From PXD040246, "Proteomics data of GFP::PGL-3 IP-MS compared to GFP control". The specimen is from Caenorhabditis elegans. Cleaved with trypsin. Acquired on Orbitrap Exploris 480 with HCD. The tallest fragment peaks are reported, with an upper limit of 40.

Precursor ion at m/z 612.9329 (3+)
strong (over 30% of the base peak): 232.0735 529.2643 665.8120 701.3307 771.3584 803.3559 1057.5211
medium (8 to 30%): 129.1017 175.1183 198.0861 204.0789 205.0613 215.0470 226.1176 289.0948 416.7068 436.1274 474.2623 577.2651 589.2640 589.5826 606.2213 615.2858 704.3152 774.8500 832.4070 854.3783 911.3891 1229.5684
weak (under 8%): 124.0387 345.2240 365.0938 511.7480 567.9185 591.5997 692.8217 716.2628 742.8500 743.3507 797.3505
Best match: AC(cam)GM(ox)ATGDPQKDDEAVR (99%)
Mods: carbamidomethylation on C2 and oxidation on M4
Calculated mass: 1835.7778 Da
Precursor error: -0.5 ppm
Bond coverage: 11 of 16
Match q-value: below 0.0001
Taxon: Caenorhabditis elegans
Precursor neutral mass: 1835.777 Da
Matched peaks:
175.1183: y1
204.0789: a2
205.0613: internal-GM(ox)
226.1176: internal-PQ
232.0735: b2
289.0948: b3
345.2240: y3
365.0938: internal-C(cam)GM(ox)
416.7068: y7++
436.1274: b4
474.2623: y4
529.2643: y9++
591.5997: precursor-CH4SO+++
615.2858: y11++
665.8120: y12++
692.8217: y13-NH3++
701.3307: y13++
704.3152: y6
716.2628: b8-CH4SO
742.8500: y14-CH4SO++
743.3507: y14-CH4SO++ M+1
771.3584: y15-CH4SO++
774.8500: y14++
803.3559: y15++
832.4070: y7
1057.5211: y9
1229.5684: y11